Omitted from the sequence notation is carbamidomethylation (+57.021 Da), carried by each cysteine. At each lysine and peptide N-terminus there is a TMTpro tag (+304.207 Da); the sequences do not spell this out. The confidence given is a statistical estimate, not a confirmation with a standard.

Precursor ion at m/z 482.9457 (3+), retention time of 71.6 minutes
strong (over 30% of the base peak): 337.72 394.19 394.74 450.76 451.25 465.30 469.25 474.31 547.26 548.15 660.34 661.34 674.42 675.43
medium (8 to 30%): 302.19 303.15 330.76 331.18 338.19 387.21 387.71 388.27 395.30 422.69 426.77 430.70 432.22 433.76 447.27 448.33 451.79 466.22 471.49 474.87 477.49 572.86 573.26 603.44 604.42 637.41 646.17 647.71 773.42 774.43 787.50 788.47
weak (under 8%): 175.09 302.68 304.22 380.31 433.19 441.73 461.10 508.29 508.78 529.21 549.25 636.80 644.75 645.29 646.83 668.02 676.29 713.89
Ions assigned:
y1 +R: 175.09
y3 +GA: 303.15
y4 +E: 432.22
y5 +D: 547.26
y6 +L: 660.34
y6^2+: 330.76
y7 +I: 773.42
y7^2+: 387.21
y8^2+ +A: 422.69
b3 +LNA: 603.44
b4 +A: 674.42
b5 +I: 787.50
b5^2+: 394.19
b6^2+ +L: 450.76
b7^2+ +D: 508.29
b8^2+ +E: 572.86
b10^2+ +GA: 636.80
y5-H2O: 529.21
b4 M+1: 675.43
Plausible peptides:
* LNAAILDEGAR (prob. 99%)
Mods: only the fixed ones
Chemical formula: C56[13C]7H108N16[15N]2O20
Monoisotopic mass: 1445.8163 Da
Mass error: -0.7 ppm
Explained intensity: 44%
Cleavages seen: 7 of 10
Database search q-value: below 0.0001
Neutral mass: 1445.815 Da
Residues the ladder does not order: L1-A3, G9-A10

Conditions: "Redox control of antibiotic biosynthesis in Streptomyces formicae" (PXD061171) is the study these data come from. Organism(s): Streptomyces formicae. Experimental condition: material: whole-cell biomass; medium: SFM agar; time: 5 days growth. Enzymatic digestion was performed using trypsin. Peptides were fragmented with CID and the spectra were recorded on Orbitrap Eclipse. Low-resolution MS/MS; allow 0.5 m/z on fragment masses.